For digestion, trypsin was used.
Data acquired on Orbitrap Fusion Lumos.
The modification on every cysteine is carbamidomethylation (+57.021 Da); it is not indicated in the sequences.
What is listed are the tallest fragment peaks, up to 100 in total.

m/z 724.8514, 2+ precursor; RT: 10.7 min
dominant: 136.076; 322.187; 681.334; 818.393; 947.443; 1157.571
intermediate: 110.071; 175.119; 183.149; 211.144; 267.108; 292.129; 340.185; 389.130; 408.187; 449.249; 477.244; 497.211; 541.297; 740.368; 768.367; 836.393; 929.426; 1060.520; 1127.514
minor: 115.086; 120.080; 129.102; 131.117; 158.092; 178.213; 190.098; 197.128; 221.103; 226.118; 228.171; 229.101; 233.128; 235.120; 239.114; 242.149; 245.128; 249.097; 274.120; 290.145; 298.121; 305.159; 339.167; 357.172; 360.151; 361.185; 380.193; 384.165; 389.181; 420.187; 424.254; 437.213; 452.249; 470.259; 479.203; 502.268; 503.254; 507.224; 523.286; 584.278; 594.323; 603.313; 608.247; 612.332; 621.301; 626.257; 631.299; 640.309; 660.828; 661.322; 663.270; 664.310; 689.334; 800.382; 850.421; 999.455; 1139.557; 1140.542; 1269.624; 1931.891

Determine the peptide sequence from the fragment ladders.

Precursor neutral mass is 1447.688 Da (m/z 724.8514, charge state 2+).

y ions, from the C-terminus, starting at water plus a proton (19.018):
y1 175.119: +156.101 = R
y2 322.187: +147.068 = F
y3 437.213: +115.026 = D
y4 584.278: +147.065 = F
y5 681.334: +97.056 = P
y6 818.393: +137.059 = H
y7 947.443: +129.050 = E
y8 1060.520: +113.077 = L/I
y9 1157.571: +97.051 = P
Intact peptide (MH+) less the final y ion: 291.12 = possibly Q + Y

b series (read from the N-terminus; start 1.007, a proton):
b(n) 292.129: +291.122 = possibly Q + Y
b(n) 389.181: +97.052 = P
b(n) 502.268: +113.087 = L/I
b(n) 768.367: +266.099 = possibly E + H
b(n) 1127.514: +359.147 = a gap, not read here
Step from the final b ion to the whole peptide (MH+ - H2O): 303.17 = possibly F + R

What the steps support is [291.122]PLEHPFDFR; they leave the rest open. Mass does not tell L from I, so L stands for either.

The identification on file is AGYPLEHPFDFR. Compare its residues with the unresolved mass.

AGY accounts for the 291.122 gap (calc. 291.122).
Whole peptide: calculated 1447.688 Da, measured 1447.688.

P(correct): 0.99
Fragment annotation:
322.187	y2+
1157.571	y9+
681.334	y5+
818.393	y6+
136.076	immonium Y
947.443	y7+
1060.520	y8+
340.185	int PLE
183.149	int PL-CO
477.244	int PLEH
211.144	int PL
768.367	b7+
110.071	immonium H
175.119	y1+
1127.514	b10+
292.129	b3+
740.368	a7+
267.108	int EH
929.426	y7-H2O+
497.211	int HPFD
664.310	y5-NH3+
800.382	y6-H2O+
389.181	b4+
584.278	y4+
437.213	y3+
305.159	y2-NH3+
1139.557	y9-H2O+
361.185	a4+
249.097	int EH-H2O
235.120	int HP
380.193	int LEH
420.187	y3-NH3+
239.114	int EH-CO
274.120	b3-H2O+
158.092	y1-NH3+
120.080	immonium F
1140.542	y9-NH3+
507.224	int PFDF
245.128	int PF
502.268	b5+
689.334	y11++